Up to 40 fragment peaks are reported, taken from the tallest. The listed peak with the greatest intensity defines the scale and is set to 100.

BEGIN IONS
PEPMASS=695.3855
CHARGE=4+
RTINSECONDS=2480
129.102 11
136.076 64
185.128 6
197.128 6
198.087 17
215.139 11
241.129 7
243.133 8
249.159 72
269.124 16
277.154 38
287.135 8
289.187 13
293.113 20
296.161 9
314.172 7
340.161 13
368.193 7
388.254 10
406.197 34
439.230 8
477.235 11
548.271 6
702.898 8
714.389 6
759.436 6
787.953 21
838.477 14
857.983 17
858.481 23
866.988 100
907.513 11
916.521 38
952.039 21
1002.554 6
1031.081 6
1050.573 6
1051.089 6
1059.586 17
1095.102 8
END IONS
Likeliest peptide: IYELAAGGTAVGTGLNTRIGFAEKVAAK
Assignment confidence: 99%
Modified residues: none
Calculated monoisotopic mass: 2777.5076 Da
Explained intensity: 86%
Source protein: Fumarate hydratase, mitochondrial (FH, P07954)
Protein positions: 269-296
Species: Homo sapiens
Neutral mass: 2777.513 Da
Order not fixed by the main ion series: I1-Y2, L4-A5, G8-T9, N16-K24, A26-K28
Interpreted peaks: 129.10 is y1-H2O, 136.08 is immonium Y, 185.13 is int. LA, 215.14 is int. EL-CO, 243.13 is int. EL, 249.16 is a2, 277.15 is b2, 287.14 is int. AGGT, 289.19 is y3, 293.11 is int. YE, 296.16 is int. ELA-H2O, 314.17 is int. ELA, 388.25 is y4, 406.20 is b3, 477.24 is int. YELA, 702.90 is y13++, 759.44 is y14++, 787.95 is y15++, 838.48 is y16++, 857.98 is y17-H2O++, 858.48 is y17-NH3++, 866.99 is y17++, 907.51 is y18-H2O++, 916.52 is y18++, 952.04 is y19++, 1031.08 is y21++, 1050.57 is y22-H2O++, 1059.59 is y22++, 1095.10 is y23++

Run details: This sample is of Homo sapiens origin. Enzymatic digestion was performed using trypsin. The data were collected using HCD fragmentation.